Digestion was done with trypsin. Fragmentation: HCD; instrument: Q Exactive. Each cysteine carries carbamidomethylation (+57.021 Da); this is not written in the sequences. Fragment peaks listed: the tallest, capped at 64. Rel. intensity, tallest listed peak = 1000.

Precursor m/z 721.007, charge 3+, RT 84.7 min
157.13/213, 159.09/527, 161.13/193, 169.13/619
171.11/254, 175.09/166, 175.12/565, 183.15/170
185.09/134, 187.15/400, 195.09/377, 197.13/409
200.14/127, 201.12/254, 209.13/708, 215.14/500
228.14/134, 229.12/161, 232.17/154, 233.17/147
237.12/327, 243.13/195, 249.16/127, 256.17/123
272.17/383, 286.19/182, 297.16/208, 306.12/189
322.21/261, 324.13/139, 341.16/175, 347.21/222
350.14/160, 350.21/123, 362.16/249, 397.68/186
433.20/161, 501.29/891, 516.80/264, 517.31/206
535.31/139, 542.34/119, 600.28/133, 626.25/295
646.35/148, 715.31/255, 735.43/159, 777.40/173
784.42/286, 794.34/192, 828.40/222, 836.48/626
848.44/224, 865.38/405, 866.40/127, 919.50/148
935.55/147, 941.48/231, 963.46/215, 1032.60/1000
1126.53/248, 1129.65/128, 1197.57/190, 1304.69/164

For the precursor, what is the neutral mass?
2159.999 Da, calculated as (m/z − 1.00728) × 3.

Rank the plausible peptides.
{"HQTGSDPAAVAYDAMEASIAR": "99%"}

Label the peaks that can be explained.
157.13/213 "unknown", 159.09/527 "unknown", 161.13/193 "unknown", 169.13/619 "unknown"
171.11/254 "unknown", 175.09/166 "b3-H2O++", 175.12/565 "y1", 183.15/170 "unknown"
185.09/134 "unknown", 187.15/400 "unknown", 195.09/377 "unknown", 197.13/409 "unknown"
200.14/127 "unknown", 201.12/254 "unknown", 209.13/708 "unknown", 215.14/500 "unknown"
228.14/134 "unknown", 229.12/161 "unknown", 232.17/154 "unknown", 233.17/147 "unknown"
237.12/327 "unknown", 243.13/195 "unknown", 249.16/127 "unknown", 256.17/123 "unknown"
272.17/383 "unknown", 286.19/182 "unknown", 297.16/208 "unknown", 306.12/189 "unknown"
322.21/261 "unknown", 324.13/139 "unknown", 341.16/175 "unknown", 347.21/222 "unknown"
350.14/160 "AYD internal", 350.21/123 "unknown", 362.16/249 "b7++", 397.68/186 "b8++"
433.20/161 "b9++", 501.29/891 "unknown", 516.80/264 "unknown", 517.31/206 "y5"
535.31/139 "unknown", 542.34/119 "unknown", 600.28/133 "unknown", 626.25/295 "b6"
646.35/148 "y6", 715.31/255 "unknown", 735.43/159 "unknown", 777.40/173 "y7"
784.42/286 "unknown", 794.34/192 "b8", 828.40/222 "unknown", 836.48/626 "unknown"
848.44/224 "y8", 865.38/405 "b9", 866.40/127 "unknown", 919.50/148 "unknown"
935.55/147 "unknown", 941.48/231 "unknown", 963.46/215 "y9", 1032.60/1000 "unknown"
1126.53/248 "y10", 1129.65/128 "unknown", 1197.57/190 "y11", 1304.69/164 "unknown"

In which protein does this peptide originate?
Signal recognition particle receptor FtsY (ftsY, Q1PUX2, Kuenenia stuttgartiensis), residues 282 to 302.

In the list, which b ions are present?
b6, b7, b8 and b9.